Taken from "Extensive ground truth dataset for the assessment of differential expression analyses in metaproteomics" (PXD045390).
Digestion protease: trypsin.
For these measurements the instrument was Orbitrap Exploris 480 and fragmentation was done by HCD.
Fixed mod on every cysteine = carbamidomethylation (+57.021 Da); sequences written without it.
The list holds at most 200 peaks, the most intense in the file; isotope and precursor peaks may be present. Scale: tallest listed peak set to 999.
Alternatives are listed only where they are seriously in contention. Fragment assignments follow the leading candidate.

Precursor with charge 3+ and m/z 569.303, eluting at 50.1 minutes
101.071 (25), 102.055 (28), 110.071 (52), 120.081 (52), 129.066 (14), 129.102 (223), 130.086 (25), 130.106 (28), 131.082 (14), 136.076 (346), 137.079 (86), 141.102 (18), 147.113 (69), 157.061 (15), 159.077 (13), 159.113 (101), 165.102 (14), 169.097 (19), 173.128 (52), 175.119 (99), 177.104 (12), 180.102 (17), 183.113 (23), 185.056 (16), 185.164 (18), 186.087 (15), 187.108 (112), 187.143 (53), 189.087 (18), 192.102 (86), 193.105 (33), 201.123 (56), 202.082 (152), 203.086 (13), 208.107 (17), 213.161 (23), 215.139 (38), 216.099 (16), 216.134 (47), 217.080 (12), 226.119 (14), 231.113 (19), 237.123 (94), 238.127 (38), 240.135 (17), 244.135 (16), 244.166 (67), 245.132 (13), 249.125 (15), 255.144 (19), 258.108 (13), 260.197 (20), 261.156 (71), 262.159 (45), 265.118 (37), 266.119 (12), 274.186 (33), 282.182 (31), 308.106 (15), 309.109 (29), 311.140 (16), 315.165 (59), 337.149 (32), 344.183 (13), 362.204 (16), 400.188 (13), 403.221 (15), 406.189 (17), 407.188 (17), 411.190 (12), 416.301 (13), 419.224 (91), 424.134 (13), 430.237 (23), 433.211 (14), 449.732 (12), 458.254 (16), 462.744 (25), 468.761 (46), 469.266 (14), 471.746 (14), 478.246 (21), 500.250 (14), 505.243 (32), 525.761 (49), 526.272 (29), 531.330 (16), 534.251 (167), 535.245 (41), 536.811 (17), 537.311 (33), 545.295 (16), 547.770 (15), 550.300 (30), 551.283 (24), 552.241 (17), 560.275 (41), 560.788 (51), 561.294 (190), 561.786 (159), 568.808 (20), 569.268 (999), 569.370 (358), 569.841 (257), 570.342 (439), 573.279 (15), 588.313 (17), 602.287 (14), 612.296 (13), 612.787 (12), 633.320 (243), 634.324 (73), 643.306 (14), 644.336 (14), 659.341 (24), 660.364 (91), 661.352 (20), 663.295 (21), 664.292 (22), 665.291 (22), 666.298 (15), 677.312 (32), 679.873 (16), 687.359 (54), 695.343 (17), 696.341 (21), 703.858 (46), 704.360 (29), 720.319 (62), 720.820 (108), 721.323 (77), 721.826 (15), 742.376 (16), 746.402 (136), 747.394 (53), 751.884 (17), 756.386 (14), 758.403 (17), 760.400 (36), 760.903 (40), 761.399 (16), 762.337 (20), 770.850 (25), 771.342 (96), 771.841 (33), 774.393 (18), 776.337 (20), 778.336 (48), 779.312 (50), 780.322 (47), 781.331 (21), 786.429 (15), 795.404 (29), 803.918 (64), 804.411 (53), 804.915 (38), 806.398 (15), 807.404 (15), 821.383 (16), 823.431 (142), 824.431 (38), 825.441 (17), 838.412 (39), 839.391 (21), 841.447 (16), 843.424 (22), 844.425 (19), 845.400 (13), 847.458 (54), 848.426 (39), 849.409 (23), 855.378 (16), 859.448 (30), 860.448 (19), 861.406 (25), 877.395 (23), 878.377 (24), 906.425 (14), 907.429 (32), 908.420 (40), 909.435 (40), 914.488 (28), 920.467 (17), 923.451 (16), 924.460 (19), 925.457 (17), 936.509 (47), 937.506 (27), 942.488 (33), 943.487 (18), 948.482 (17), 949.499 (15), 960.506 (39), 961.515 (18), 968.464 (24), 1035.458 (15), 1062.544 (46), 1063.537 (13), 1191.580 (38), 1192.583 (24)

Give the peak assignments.
* 147.11 = y1 +K
* 362.20 = y4 +SGA
* 419.22 = y5 +G
* 534.25 = y6 +D
* 633.32 = y7 +V
* 746.40 = y8 +I
* 847.46 = y9 +T
* 1062.54 = y11 +NT
* 1191.58 = y12 +E
* 703.86 = y14 2+ +SK
* 760.40 = y15 2+ +I
* 803.92 = y16 2+ +S
* 187.11 = b2 +VS
* 758.40 = b7
* 859.45 = b8 +T
* 960.51 = b9 +T
* 644.34 = b12 2+ +IVD
* 129.10 = y1-H2O
* 130.09 = y1-NH3
* 201.12 = y2-NH3
* 695.34 = y14-NH3 2+
* 751.88 = y15-NH3 2+
* 795.40 = y16-NH3 2+
* 169.10 = b2-H2O
* 282.18 = b3-H2O
* 841.45 = b8-H2O
* 942.49 = b9-H2O
* 471.75 = b9-H2O 2+
* 159.11 = a2
* 202.08 = int GSG
* 216.10 = int SGA
* 102.06 = imm. E
* 130.11 = y1-H2O M+1
* 203.09 = int GSG M+1
* 634.32 = y7 M+1
* 704.36 = y14 2+ M+1
* 760.90 = y15 2+ M+1
* 761.40 = y15 2+ M+2
* 860.45 = b8 M+1
* 943.49 = b9-H2O M+1
* 961.52 = b9 M+1
* 1192.58 = y12 M+1

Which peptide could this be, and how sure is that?
VSISKENTTIVDGSGAK 99%

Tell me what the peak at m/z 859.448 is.
That peak, m/z 859.448, is b8: the first 8 residues (VSISKENT), charge 1+.

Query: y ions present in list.
y1, y4, y5, y6, y7, y8, y9, y11, y12, y14, y15 and y16.